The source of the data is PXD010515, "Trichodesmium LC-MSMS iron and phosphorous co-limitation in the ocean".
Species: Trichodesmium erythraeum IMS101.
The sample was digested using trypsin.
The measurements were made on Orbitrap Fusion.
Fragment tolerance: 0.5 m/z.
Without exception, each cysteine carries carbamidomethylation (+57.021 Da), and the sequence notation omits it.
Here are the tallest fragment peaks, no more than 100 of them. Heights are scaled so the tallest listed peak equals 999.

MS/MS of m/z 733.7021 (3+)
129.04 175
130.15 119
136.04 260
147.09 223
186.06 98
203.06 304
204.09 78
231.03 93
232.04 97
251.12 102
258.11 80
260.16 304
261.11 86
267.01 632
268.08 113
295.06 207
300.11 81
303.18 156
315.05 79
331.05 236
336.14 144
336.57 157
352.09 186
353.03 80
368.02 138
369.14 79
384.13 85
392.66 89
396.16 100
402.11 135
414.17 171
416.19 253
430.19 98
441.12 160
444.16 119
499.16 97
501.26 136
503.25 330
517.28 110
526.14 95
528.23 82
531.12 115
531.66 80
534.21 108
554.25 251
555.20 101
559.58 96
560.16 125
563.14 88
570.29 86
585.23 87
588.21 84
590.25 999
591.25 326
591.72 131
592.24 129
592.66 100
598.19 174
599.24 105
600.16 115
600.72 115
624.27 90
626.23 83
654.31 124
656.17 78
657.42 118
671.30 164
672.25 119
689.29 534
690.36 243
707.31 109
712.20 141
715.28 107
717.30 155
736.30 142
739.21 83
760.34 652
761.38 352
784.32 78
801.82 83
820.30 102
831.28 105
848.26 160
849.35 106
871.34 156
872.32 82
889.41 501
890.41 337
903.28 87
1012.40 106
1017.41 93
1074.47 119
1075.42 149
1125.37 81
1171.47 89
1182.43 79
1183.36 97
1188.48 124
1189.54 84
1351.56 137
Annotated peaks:
m/z 147.09: y1 +K
m/z 260.16: y2 +I
m/z 416.19: y4 +GV
m/z 503.25: y5 +S
m/z 590.25: y6 +S
m/z 689.29: y7 +V
m/z 760.34: y8 +A
m/z 889.41: y9 +E
m/z 1074.47: y11 +GQ
m/z 1188.48: y12 +N
m/z 1351.56: y13 +Y
m/z 801.82: y15^2+ +HL
m/z 295.06: b2 +M(ox)F
m/z 352.09: b3 +G
m/z 499.16: b4 +F
m/z 598.19: b5 +V
m/z 848.26: b7 +HL
m/z 1125.37: b9 +YN
m/z 563.14: b9^2+
m/z 1182.43: b10 +G
m/z 591.72: b10^2+
m/z 656.17: b11^2+ +Q
m/z 129.04: y1-H2O
m/z 671.30: y7-H2O
m/z 267.01: a2
m/z 820.30: a7
m/z 1017.41: y10 or y19-H2O^2+
m/z 136.04: immonium Y
m/z 591.25: y6 13C
m/z 690.36: y7 13C
m/z 761.38: y8 13C
m/z 849.35: b7 13C
m/z 890.41: y9 13C
m/z 1189.54: y12 13C
First choice: M(ox)FGFVHLYNGQEAVSSGVIK, probability 0.99
Modifications: oxidation on M1; Molecular formula: C100H151N25O29S; Mass error: +0.7 ppm; Explained intensity: 52%; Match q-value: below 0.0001; Protein's organism: Trichodesmium erythraeum; Precursor neutral mass: 2198.084 Da; Residues whose order the peaks leave open: M1-F2, H6-L7, G17-V18